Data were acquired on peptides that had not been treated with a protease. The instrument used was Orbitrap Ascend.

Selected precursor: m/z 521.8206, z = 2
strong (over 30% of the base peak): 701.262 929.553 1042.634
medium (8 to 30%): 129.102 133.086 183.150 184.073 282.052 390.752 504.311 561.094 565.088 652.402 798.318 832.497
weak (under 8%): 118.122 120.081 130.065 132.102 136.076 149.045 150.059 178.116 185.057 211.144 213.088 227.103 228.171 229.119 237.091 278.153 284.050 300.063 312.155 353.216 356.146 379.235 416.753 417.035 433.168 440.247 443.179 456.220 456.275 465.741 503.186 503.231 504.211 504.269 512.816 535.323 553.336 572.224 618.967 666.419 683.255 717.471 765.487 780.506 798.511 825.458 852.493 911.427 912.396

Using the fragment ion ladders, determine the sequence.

The precursor appears at m/z 521.8206 with charge 2+; its neutral mass is 1041.627 Da.

We read the y series from the C-terminus, starting from water plus a proton (19.018):
y1 150.059: +131.041 = M
y2 278.153: +128.094 = K
y ion 717.471: +439.318 = an unresolved gap
y ion 832.497: +115.026 = D
y ion 929.553: +97.056 = P
MH+ - last y ion: 113.08 = L/I

The b series is read from the N-terminus and starts from a proton (1.007):
b2 211.144: +210.137 = a mass that would fit L/I + P
b ion 553.336: +342.192 = a mass that would fit R + W
b ion 666.419: +113.083 = L/I
b ion 765.487: +99.068 = V
Final b -> MH+ less water: 259.14 = a mass that would fit K + M

Given the precursor mass, the b ion at 553.336 and the y ion at 717.471 break bonds that are 227.17 apart: a mass that would fit K + V

From these steps alone: LPD(227.17 Da)LVKM. Any L could be I.

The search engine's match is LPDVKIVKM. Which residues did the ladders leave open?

227.17 Da is VK, whose residues add up to 227.163.
The whole peptide comes to 1041.626 Da, against 1041.627 measured.

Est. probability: 0.99
Explained peaks:
- y1, 150.059
- a2, 183.150
- b2, 211.144
- y2, 278.153
- int PDV, 312.155
- y7^2+, 416.753
- y8-H2O^2+, 456.275
- p-H2O^2+, 512.816
- b5-H2O, 535.323
- b5, 553.336
- int PDVKIV, 652.402
- b6, 666.419
- y6, 717.471
- b7, 765.487
- y7, 832.497
- y8, 929.553
- p, 1042.634
Further peaks fit a co-eluting peptide: SPEEEEPIL [z=2] - y1 132.102, b4 443.179, b5 572.224, b6 701.262, b7 798.318